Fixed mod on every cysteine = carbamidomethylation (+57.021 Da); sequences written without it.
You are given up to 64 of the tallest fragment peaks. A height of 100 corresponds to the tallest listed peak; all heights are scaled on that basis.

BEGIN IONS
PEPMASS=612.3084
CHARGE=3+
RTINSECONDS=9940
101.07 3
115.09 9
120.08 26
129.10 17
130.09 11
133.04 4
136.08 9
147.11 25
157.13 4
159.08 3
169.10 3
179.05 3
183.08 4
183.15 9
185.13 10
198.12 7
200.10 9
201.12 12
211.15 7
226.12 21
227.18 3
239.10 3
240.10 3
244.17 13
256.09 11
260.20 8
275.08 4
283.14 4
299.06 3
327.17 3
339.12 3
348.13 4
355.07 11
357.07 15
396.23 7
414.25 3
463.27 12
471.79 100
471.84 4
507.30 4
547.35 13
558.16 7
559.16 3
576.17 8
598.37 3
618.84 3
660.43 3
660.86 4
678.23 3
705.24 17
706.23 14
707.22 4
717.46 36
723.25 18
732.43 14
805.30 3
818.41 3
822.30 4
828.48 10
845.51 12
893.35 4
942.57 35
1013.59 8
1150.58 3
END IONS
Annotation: 471.79: y9 2+, 717.46: y7, 942.57: y9, 120.08: F immonium, 147.11: y1, 226.12: int. PQ, 723.25: b6, 705.24: b6-H2O, 129.10: y1-H2O, 547.35: y5, 463.27: y9-NH3 2+, 845.51: y8, 201.12: int. IS, 130.09: y1-NH3, 828.48: y8-NH3, 576.17: b5, 260.20: y2, 1013.59: y10, 198.12: int. PQ-CO, 558.16: b5-H2O, 396.23: int. VAPQ, 822.30: b7, 283.14: int. PQG, 507.30: y10 2+, 133.04: C(cam) immonium, 893.35: b8, 275.08: int. CN, 660.43: y6, 159.08: a2, 169.10: int. AP, 414.25: y8-H2O 2+, 805.30: b7-NH3, 227.18: int. II, 101.07: Q immonium, 559.16: b5-NH3
Interpretation: EGDCNFVAPQGISSIIK, probability 0.99
Chemical formula: C79H127N21O27S
Monoisotopic mass: 1833.8931 Da
Precursor error: +5.6 ppm
Share of listed intensity explained: 71%
Organism: Homo sapiens
Observed mass: 1833.903 Da
Stretches of unproven order: E1-N5, S13-I15

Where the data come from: The sample was taken from Homo sapiens. Experimental condition: material: colorectal tissue, microdissected cells (FFPE); clinical group: adenoma. The digest was prepared with trypsin. Fragmentation = HCD.